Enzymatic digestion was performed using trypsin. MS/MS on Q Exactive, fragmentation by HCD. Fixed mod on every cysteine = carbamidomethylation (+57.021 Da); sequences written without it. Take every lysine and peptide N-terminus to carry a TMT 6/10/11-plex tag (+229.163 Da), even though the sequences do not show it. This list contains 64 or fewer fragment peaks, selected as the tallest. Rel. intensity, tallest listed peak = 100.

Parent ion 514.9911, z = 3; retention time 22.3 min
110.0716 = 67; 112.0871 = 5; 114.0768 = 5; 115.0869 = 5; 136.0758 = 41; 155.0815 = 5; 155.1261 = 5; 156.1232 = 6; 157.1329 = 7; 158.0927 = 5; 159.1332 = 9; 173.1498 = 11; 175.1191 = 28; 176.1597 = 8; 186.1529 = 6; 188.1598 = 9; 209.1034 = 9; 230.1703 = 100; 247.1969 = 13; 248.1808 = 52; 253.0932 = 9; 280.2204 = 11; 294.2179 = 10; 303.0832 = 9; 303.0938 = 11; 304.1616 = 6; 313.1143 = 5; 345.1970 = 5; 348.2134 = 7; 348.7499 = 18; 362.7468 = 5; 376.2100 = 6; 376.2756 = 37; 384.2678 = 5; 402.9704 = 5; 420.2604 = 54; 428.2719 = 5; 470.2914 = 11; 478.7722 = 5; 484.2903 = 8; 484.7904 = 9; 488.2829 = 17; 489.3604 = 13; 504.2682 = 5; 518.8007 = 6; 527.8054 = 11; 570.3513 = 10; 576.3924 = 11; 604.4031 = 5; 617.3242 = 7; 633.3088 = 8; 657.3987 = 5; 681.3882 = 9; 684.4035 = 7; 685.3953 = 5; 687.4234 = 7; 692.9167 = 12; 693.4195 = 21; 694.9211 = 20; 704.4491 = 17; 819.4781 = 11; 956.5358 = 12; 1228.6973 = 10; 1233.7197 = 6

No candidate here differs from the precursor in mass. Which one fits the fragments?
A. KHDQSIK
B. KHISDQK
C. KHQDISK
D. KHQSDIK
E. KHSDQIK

KHDQSIK, listed as A.

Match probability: 0.99
Assignments: y1+ +K at 376.2756, y2+ +I at 489.3604, y3+ +S at 576.3924, y4+ +Q at 704.4491, y5+ +D at 819.4781, y6+ +H at 956.5358, y6++ at 478.7722, b1++ +K at 294.2179, b2++ +H at 362.7468, b3++ +D at 420.2604, b4++ +Q at 484.2903, b5++ +S at 527.8054, y4-NH3+ at 687.4234, b5-H2O++ at 518.8007, imm H at 110.0716, whole tag at 230.1703, b4++ iso1 at 484.7904